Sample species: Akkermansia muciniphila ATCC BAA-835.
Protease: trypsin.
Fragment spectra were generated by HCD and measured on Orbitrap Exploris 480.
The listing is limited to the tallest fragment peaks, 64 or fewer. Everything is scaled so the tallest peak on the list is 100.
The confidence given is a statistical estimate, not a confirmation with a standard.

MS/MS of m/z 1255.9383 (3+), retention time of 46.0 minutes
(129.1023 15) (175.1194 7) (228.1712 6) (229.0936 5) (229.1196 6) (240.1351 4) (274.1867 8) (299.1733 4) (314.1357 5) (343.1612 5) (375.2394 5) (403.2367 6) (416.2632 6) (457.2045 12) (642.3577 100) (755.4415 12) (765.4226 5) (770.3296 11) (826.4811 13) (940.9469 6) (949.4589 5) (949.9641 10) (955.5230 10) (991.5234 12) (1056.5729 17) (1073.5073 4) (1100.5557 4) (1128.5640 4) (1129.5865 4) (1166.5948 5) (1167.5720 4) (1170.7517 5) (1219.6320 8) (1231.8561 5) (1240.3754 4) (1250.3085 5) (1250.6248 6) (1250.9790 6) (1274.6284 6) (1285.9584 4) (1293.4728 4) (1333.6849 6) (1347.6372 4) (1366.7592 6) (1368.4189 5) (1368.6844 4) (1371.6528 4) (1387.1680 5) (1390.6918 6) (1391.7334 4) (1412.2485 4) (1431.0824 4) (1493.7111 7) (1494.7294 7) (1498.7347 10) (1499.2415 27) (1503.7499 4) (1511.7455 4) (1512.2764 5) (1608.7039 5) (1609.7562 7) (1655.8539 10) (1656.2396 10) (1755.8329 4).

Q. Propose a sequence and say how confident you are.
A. VENNPTDPQTRFELGQALFDCGNYTEAIPELQR
Certainty: 99%
Other contenders: none close

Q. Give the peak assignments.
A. 175.1194 [y1], 229.0936 [int(NN)], 229.1196 [b2], 299.1733 [int(LGQ)], 314.1357 [int(PTD)], 343.1612 [b3], 416.2632 [y3], 457.2045 [b4], 642.3577 [y5], 755.4415 [y6], 770.3296 [b7], 826.4811 [y7], 940.9469 [b17-NH3++], 949.4589 [b17++], 949.9641 [b17++ M+1], 955.5230 [y8], 1056.5729 [y9], 1219.6320 [y10], 1333.6849 [y11], 1390.6918 [y12], 1493.7111 [y13], 1498.7347 [y26++], 1499.2415 [y26++ M+1]

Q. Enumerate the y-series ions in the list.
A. y1, y3, y5, y6, y7, y8, y9, y10, y11, y12, y13 and y26.

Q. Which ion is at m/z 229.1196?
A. m/z 229.1196 is identified as b2, representing the first 2 residues (VE), charge 1+.

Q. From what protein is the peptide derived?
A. Tetratricopeptide repeat protein (Amuc_1443, B2UKZ2), residues 335 to 367.